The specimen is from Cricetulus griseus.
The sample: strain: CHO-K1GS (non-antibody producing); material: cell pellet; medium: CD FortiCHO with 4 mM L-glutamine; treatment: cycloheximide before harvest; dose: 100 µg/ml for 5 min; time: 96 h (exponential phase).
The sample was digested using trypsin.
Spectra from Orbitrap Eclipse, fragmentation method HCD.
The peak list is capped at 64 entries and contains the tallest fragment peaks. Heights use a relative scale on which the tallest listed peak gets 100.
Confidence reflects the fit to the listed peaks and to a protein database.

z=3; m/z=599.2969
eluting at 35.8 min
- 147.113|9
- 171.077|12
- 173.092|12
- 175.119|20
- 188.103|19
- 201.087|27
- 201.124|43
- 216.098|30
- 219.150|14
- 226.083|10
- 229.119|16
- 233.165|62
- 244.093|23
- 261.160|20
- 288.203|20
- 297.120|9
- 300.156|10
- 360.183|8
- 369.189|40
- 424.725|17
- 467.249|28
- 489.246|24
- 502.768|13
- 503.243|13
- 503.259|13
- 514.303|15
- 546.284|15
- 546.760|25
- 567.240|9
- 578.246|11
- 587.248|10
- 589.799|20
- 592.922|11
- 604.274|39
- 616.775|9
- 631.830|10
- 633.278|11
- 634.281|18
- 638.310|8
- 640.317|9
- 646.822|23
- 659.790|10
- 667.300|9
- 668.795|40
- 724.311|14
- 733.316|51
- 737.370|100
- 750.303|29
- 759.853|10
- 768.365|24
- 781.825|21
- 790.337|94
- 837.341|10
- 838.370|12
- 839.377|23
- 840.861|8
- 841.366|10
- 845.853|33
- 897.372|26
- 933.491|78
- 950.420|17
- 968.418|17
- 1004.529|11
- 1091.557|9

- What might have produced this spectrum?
  FLNENSSAPVPHGEAAR (confident)

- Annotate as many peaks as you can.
  175.119 [y1] | 503.259 [y5] | 640.317 [y6] | 737.370 [y7] | 369.189 [y7^2] | 933.491 [y9] | 467.249 [y9^2] | 1004.529 [y10] | 502.768 [y10^2] | 1091.557 [y11] | 546.284 [y11^2] | 589.799 [y12^2] | 646.822 [y13^2] | 768.365 [y15^2] | 261.160 [b2] | 360.183 [y7-H2O^2] | 759.853 [y15-NH3^2] | 638.310 [b12-H2O^2] | 233.165 [a2]
Probably mixed in: AEVFSC(cam)PAC(cam)R/2 at m/z 598.76, with 201.087 [b2] | 300.156 [b3] | 503.243 [y4] | 750.303 [y6] | 897.372 [y7]